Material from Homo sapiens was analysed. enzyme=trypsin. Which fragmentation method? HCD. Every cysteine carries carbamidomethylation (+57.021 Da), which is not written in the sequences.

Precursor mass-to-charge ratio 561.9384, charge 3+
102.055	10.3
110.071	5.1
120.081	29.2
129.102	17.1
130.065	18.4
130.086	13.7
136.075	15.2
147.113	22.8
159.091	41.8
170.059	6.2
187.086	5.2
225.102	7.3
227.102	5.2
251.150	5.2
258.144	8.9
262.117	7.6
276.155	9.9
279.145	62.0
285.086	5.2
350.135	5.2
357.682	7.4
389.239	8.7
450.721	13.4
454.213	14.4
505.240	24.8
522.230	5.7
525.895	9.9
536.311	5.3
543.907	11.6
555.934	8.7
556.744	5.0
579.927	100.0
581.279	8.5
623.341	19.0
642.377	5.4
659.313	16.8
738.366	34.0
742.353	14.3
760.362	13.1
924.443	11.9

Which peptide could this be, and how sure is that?
* [Acetyl]-VHPEPGTWDSFLEK (prob. 99%)

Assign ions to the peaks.
b2 at 279.145, imm(W) at 159.091, y6 at 738.366, imm(F) at 120.081, b4 at 505.240, y1 at 147.113, y5 at 623.341, y1-H2O at 129.102, b6 at 659.313, y7-NH3²⁺ at 454.213, b7-H2O at 742.353, y1-NH3 at 130.086, b7 at 760.362, y7 at 924.443, imm(E) at 102.055, y2 at 276.155, y2-H2O at 258.144, y3 at 389.239, prec-H2O³⁺ at 555.934, y10-H2O²⁺ at 581.279, b9-H2O²⁺ at 522.230, y4 at 536.311, internal PE at 227.102, internal DSF at 350.135, a2 at 251.150, imm(H) at 110.071

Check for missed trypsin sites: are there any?
Count: 0.